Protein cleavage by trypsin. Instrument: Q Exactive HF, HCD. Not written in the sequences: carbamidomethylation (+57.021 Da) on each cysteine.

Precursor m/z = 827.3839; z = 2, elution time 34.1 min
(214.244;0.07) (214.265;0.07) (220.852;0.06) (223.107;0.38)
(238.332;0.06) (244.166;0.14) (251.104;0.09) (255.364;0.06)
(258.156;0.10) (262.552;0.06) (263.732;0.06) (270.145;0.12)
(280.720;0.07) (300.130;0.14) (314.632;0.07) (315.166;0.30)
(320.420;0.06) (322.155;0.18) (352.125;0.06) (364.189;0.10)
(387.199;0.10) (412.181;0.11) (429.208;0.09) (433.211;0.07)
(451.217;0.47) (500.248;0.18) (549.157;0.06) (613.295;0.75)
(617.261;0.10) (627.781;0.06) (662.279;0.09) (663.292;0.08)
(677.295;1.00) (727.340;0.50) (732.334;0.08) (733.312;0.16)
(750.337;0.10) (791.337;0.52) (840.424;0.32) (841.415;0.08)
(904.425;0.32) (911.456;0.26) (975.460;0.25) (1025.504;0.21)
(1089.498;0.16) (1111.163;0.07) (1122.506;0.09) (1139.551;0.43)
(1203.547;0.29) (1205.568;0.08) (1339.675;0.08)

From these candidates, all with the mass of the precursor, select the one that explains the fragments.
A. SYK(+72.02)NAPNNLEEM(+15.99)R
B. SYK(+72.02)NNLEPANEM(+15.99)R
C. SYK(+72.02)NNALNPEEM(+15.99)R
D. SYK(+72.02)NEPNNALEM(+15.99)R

C fits best. Count the b and y ions that match: 5 for A, 6 for B, 10 for C and 5 for D.

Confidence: 90%
Ions assigned:
223.107	a2
251.104	b2
258.156	y2-CH4SO
300.130	int NNA
315.166	int K(+72.02)N
322.155	y2
364.189	int YK(+72.02)
387.199	y3-CH4SO
429.208	int K(+72.02)NN
433.211	b3-H2O
451.217	b3
500.248	int K(+72.02)NNA
613.295	y5-CH4SO
662.279	b5-NH3
677.295	y5
727.340	y6-CH4SO
732.334	b6-H2O
733.312	b6-NH3
750.337	b6
791.337	y6
840.424	y7-CH4SO
904.425	y7
911.456	y8-CH4SO
975.460	y8
1025.504	y9-CH4SO
1089.498	y9
1139.551	y10-CH4SO
1203.547	b10